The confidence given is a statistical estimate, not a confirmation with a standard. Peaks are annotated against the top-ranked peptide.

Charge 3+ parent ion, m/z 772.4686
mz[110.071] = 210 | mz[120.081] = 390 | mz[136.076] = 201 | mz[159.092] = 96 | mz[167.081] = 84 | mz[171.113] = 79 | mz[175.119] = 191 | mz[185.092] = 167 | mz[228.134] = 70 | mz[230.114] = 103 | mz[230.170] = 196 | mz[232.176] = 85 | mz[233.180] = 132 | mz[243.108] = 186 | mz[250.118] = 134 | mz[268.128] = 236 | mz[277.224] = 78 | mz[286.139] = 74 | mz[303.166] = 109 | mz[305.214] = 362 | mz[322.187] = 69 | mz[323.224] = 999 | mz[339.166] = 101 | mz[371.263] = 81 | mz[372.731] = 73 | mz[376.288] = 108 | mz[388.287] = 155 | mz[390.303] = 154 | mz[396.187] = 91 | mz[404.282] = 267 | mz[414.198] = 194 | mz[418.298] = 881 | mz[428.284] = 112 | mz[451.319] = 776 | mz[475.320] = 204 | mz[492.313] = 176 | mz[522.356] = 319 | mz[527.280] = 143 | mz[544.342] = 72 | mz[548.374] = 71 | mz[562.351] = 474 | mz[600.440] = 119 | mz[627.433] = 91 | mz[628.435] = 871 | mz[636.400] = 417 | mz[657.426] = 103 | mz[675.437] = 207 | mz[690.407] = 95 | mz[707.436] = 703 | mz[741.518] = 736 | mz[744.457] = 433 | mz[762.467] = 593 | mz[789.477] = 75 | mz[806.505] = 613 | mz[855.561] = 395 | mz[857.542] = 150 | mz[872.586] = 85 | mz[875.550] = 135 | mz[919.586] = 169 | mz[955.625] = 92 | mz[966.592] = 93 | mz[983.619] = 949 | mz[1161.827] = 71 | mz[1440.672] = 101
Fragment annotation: 451.319 = y1, 522.356 = y2, 636.400 = y3, 707.436 = y4, 806.505 = y5, 919.586 = y6, 418.298 = b1, 628.435 = b3, 741.518 = b4, 855.561 = b5, 983.619 = b6, 690.407 = y4-NH3, 789.477 = y5-NH3, 966.592 = b6-NH3, 390.303 = a1, 600.440 = a3, 955.625 = a6, 167.081 = PS-H2O internal, 171.113 = VA internal, 185.092 = PS internal, 228.134 = LN internal, 230.114 = TQ internal, 243.108 = NQ internal, 268.128 = PST-H2O internal, 286.139 = PST internal, 414.198 = QPST internal, 527.280 = PSTQI internal, 305.214 = cleaved tag
Peptide: (+304.21)-LPILNQPSTQIVANAK(+304.21)
Certainty: confident
Formula: C92[13C]14H181N23[15N]4O29 | Monoisotopic mass: 2314.3870 Da | Precursor error: -1.3 ppm | Explained intensity: 57% | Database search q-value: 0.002 | Measured neutral mass: 2314.384 Da | Residues the ladder does not order: P2-I3, P7-Q10

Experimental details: Origin (species): Homo sapiens. Peptides were produced with trypsin as the protease. Instrument: Orbitrap Exploris 480; fragmentation: HCD.